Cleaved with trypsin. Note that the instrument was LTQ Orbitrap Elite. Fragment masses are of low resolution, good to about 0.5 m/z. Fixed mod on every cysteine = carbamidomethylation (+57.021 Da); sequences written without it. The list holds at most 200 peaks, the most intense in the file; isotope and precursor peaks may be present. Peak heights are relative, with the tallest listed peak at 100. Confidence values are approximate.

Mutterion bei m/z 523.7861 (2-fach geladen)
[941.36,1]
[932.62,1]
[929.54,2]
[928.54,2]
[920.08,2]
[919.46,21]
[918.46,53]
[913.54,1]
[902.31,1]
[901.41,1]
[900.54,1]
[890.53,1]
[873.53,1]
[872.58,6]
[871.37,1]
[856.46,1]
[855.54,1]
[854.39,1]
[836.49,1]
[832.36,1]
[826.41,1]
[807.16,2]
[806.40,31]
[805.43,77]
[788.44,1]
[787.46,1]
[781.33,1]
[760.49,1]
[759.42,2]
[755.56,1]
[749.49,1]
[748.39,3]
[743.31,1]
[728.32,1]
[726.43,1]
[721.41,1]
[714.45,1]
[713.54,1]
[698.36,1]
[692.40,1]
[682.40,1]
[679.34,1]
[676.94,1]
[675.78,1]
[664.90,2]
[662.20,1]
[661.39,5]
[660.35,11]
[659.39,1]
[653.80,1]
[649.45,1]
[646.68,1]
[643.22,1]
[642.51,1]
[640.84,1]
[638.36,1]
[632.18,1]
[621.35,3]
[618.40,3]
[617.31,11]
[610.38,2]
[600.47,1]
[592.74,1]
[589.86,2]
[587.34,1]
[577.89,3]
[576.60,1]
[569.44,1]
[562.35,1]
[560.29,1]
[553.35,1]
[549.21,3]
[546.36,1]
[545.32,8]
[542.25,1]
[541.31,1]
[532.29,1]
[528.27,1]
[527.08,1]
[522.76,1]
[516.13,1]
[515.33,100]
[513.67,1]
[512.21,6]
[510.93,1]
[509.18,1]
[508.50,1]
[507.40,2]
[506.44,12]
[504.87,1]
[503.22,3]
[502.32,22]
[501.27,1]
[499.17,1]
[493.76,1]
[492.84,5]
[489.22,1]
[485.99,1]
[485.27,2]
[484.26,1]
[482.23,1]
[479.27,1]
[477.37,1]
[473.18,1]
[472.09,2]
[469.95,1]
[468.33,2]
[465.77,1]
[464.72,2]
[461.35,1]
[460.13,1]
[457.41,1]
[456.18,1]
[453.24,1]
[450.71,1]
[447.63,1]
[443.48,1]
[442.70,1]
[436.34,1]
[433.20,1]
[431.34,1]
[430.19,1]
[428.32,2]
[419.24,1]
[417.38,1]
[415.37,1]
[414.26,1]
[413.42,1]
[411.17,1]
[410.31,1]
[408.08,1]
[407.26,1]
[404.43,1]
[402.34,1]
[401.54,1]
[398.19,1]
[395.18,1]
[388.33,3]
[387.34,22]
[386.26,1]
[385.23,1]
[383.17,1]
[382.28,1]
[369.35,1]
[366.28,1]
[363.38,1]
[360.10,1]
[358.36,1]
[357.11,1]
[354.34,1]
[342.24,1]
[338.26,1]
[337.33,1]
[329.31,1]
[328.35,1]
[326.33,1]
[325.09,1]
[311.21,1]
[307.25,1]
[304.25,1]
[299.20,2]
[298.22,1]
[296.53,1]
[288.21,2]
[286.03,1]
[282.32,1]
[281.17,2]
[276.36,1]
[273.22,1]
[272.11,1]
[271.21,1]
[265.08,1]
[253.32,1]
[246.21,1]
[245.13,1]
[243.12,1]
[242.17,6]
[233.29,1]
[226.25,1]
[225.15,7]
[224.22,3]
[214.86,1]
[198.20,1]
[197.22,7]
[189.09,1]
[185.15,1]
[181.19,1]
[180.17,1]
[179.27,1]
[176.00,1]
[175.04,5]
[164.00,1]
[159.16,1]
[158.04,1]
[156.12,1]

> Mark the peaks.
y7 805.43, y8 918.46, y7 M+1 806.40, y4 502.32, y3 387.34, y8 M+1 919.46, y5 617.31, b6 660.35, b5 545.32, b2-NH3 225.15, b8 872.58, b2 242.17, b6 M+1 661.39, y1 175.04, y3 M+1 388.33, y4 M+1 503.22, y5 M+1 618.40, b2-H2O 224.22, y6 748.39, y2 288.21, y4-NH3 485.27, b3 299.20, y6 M+1 749.49, b8 M+1 873.53, b5 M+1 546.36

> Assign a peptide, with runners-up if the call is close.
1. KLGMDDVLR | very high

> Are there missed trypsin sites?
1 left uncut: after K1.

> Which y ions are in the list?
y1, y2, y3, y4, y5, y6, y7 and y8.

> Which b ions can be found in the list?
b2, b3, b5, b6 and b8.

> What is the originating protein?
Mitochondrial RNA binding complex 1 subunit (Tb04.1D20.380, Q57Y19), residues 916 to 924 (not unique: other genes encoding it, 1).